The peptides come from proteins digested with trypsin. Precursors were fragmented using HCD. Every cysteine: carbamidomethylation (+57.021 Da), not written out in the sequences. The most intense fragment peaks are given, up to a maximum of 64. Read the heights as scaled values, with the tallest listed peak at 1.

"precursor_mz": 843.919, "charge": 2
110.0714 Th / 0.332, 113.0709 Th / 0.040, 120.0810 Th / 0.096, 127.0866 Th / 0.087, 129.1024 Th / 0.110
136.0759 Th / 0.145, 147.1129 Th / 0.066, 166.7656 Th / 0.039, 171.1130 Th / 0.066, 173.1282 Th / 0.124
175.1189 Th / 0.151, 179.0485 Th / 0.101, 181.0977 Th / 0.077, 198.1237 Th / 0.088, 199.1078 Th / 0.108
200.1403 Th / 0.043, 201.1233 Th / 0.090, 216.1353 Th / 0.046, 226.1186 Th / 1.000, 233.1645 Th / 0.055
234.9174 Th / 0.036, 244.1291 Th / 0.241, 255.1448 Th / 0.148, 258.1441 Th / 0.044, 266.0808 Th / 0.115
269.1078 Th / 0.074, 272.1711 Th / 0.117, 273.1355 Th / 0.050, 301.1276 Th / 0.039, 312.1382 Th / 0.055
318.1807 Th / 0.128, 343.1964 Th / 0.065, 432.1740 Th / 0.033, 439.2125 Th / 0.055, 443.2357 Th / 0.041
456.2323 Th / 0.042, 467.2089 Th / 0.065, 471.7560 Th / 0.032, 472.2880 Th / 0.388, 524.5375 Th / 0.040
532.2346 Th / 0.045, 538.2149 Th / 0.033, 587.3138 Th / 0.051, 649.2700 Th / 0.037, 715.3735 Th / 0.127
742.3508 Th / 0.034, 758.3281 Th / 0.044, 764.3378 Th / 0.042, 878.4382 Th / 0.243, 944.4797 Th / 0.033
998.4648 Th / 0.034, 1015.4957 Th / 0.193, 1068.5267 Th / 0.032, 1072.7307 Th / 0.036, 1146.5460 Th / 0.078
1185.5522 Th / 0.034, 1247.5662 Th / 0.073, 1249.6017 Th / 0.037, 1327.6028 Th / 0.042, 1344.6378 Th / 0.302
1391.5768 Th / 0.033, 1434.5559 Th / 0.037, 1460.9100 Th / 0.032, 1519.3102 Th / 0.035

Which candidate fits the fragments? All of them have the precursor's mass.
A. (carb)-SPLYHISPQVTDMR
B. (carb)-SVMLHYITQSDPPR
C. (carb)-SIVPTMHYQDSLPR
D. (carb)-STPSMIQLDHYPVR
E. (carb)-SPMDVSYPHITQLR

(C)

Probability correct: 0.99
Labelled peaks: y1 175.1189, y2 272.1711, y4 472.2880, y5 587.3138, y6 715.3735, y7 878.4382, y8 1015.4957, y9 1146.5460, y11 1344.6378, b2 244.1291, b3 343.1964, y2-NH3 255.1448, y8-NH3 998.4648, y11-NH3 1327.6028, b2-H2O 226.1186, a2 216.1353, internal PT-CO 171.1130, internal SL-CO 173.1282, internal PT-H2O 181.0977, internal PT 199.1078, internal SL 201.1233, internal MH 269.1078, internal HY-CO 273.1355, internal HY 301.1276, internal PTMH 467.2089, internal PTMHYQ 758.3281, Imm-H 110.0714, Imm-Y 136.0759